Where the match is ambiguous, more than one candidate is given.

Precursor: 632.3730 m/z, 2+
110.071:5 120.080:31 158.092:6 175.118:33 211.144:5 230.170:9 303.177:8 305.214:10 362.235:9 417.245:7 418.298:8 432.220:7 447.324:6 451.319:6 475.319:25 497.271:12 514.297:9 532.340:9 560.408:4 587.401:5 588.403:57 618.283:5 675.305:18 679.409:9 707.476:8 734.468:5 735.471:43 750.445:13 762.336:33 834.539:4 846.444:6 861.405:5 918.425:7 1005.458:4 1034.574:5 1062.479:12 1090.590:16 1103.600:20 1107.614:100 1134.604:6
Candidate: [TMTpro]-LNFAPLER
P(correct): 0.99
Mods: a TMTpro tag on the N-terminus
Formula: C52[13C]7H95N13[15N]2O15
Theoretical neutral mass: 1262.7308 Da
Matched intensity: 26%
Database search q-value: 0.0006
Neutral mass: 1262.731 Da
Peaks accounted for: 175.12 is y(1); 120.08 is Imm-F; 750.45 is b(4); 497.27 is y(4)-NH3; 305.21 is cleaved tag; 679.41 is b(3); 532.34 is b(2); 514.30 is y(4); 418.30 is b(1); 417.25 is y(3); 158.09 is y(1)-NH3; 846.44 is y(7)

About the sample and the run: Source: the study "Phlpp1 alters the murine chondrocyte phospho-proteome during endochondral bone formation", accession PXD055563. Sample: Mus musculus. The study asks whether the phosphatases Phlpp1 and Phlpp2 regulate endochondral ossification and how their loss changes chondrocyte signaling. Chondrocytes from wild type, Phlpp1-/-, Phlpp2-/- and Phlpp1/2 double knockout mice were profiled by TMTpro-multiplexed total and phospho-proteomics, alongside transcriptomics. Recorded for this sample: material: chondrocytes; extract: total protein (unenriched); fraction: 12. Peptides were generated by digestion with trypsin. Data acquired on Orbitrap Fusion Lumos.